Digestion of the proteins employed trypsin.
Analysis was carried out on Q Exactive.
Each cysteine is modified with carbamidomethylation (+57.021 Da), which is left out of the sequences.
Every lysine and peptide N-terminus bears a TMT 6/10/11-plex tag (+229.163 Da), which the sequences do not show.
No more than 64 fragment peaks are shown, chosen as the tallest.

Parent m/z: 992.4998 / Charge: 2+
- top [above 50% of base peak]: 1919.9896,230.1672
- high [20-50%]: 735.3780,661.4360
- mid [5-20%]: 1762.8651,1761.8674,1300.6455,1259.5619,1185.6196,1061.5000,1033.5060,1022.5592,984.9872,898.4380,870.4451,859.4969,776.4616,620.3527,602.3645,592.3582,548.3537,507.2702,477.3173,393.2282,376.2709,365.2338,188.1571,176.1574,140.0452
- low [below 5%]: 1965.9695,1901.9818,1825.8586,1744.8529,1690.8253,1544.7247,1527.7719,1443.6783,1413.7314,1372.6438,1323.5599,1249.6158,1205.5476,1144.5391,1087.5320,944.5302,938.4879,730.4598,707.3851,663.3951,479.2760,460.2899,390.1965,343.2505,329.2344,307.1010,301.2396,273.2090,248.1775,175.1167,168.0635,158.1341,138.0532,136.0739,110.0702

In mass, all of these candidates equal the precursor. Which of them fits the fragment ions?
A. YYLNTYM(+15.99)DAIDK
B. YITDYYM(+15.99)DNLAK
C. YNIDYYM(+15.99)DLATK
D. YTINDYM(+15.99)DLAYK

Result: C, YNIDYYM(+15.99)DLATK. Looking at matched b and y ions, we get 2 for A, 2 for B, 13 for C and 2 for D.

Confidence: probable
Identified fragments: 376.2709 -> y1; 477.3173 -> y2; 548.3537 -> y3; 661.4360 -> y4; 776.4616 -> y5; 1249.6158 -> y8; 393.2282 -> b1; 507.2702 -> b2; 620.3527 -> b3; 735.3780 -> b4; 898.4380 -> b5; 1061.5000 -> b6; 1323.5599 -> b8; 460.2899 -> y2-17; 859.4969 -> y6-64; 1022.5592 -> y7-64; 1185.6196 -> y8-64; 1300.6455 -> y9-64; 1413.7314 -> y10-64; 1527.7719 -> y11-64; 1144.5391 -> b7-64; 1259.5619 -> b8-64; 1372.6438 -> b9-64; 1443.6783 -> b10-64; 1544.7247 -> b11-64; 365.2338 -> a1; 479.2760 -> a2; 592.3582 -> a3; 707.3851 -> a4; 870.4451 -> a5; 1033.5060 -> a6; 136.0739 -> Imm-Y; 230.1672 -> intact tag